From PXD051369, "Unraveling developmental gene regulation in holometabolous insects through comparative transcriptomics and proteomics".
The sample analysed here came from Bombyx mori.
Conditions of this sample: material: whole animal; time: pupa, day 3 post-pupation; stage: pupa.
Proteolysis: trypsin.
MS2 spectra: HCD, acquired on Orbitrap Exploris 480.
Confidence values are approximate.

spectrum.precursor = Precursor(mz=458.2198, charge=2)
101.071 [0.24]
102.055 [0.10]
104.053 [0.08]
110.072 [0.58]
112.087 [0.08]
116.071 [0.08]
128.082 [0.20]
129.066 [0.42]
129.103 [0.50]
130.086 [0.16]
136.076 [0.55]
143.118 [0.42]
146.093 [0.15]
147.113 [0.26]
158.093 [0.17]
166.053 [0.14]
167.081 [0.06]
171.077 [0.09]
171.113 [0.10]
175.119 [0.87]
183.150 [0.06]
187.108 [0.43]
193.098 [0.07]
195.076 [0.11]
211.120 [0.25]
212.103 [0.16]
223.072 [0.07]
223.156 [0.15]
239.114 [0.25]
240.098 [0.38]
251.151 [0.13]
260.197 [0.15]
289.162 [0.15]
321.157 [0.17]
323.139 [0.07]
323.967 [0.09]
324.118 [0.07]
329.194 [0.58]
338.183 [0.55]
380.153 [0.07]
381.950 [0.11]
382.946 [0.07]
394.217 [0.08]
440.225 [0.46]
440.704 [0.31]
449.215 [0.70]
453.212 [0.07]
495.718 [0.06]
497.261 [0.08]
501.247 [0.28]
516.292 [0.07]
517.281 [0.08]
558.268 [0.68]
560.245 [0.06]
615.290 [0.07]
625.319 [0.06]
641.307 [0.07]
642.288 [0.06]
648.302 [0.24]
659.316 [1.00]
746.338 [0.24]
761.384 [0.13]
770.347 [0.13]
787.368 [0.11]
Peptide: QQTGYYR [very strong, 99%]
Formula: C40H58N12O13
Theoretical neutral mass: 914.4246 Da
Matched intensity: 44%
Backbone bonds with an ion: 6 of 6
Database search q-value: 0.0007
Precursor neutral mass: 914.425 Da
Residues whose order the peaks leave open: none
Peak annotations: 101.071 [a1]; 112.087 [immonium R-NH3]; 136.076 [immonium Y]; 158.093 [y1-NH3]; 175.119 [y1]; 239.114 [b2-H2O]; 240.098 [b2-NH3]; 321.157 [y2-NH3]; 338.183 [y2]; 449.215 [p-H2O^2]; 501.247 [y3]; 558.268 [y4]; 560.245 [b5-H2O]; 641.307 [y5-H2O]; 642.288 [y5-NH3]; 659.316 [y5]; 770.347 [y6-NH3]; 787.368 [y6]